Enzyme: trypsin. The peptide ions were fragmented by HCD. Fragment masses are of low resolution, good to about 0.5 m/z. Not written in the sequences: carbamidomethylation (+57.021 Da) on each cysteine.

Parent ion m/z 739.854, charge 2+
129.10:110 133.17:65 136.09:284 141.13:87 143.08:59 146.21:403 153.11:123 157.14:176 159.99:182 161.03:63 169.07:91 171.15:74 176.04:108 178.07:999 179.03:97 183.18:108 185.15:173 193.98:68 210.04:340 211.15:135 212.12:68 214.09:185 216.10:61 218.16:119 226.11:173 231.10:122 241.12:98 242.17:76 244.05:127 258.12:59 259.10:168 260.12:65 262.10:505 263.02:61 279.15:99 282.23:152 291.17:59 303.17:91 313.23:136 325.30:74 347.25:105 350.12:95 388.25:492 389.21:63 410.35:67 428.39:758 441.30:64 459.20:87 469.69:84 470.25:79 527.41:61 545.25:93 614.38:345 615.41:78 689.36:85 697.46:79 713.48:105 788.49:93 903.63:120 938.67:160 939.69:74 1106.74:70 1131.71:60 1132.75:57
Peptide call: LAYDLDVDDAPGSK
Probability: 0.90
Molecular formula: C64H99N15O25; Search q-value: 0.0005; Residues whose order the peaks leave open: L1-A2, D4-L5, G12-K14
Ion assignments: y4 388.25 | immonium Y 136.09 | a2 157.14 | b2 185.15 | y9 903.63 | y1-18 129.10 | y8 788.49 | y5 459.20 | y7 689.36 | y5-18 441.30 | y4 iso1 389.21 | y2-18 216.10 | y11 1131.71 | y3 291.17